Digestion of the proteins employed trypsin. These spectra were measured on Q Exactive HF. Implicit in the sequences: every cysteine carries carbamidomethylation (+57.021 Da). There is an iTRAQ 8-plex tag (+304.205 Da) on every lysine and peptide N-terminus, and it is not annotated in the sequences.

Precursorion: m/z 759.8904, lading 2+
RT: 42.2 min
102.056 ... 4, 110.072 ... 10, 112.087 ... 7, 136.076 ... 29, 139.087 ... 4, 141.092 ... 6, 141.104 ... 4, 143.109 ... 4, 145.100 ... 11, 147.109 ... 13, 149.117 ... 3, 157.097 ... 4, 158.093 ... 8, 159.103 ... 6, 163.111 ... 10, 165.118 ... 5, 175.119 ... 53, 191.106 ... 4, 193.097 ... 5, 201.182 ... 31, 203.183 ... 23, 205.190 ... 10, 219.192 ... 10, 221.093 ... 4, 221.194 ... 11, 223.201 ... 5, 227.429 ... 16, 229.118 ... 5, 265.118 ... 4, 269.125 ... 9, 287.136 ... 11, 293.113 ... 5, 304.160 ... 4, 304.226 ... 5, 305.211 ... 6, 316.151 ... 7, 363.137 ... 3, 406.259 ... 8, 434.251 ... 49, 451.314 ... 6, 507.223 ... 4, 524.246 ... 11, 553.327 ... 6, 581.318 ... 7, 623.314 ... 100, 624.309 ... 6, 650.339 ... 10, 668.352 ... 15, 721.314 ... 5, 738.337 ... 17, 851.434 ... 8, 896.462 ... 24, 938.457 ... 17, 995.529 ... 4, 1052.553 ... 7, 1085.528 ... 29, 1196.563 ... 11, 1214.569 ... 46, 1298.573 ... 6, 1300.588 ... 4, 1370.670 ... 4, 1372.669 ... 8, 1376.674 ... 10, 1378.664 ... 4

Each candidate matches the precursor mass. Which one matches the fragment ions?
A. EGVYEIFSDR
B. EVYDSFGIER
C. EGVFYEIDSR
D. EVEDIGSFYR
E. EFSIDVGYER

Answer: E
Counting the matched b and y ions gives 5 for A, 4 for B, 3 for C, 3 for D and 14 for E.

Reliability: secure
Annotation: y5 623.314; y1 175.119; b1 434.251; imm(Y) 136.076; y9 1085.528; b5 896.462; y6 738.337; y8 938.457; b3 668.352; y2-NH3 287.136; y4 524.246; b3-H2O 650.339; y1-NH3 158.093; y7 851.434; a1 406.259; b7 1052.553; imm(R-NH3) 112.087; internal SID 316.151; b2 581.318; cleaved tag 305.211; a2 553.327; internal GY-CO 193.097; internal YE 293.113; y6-NH3 721.314; internal ID 229.118; y4-NH3 507.223; internal YE-CO 265.118; y2 304.160; imm(E) 102.056; internal GY 221.093; internal VG 157.097; b6 995.529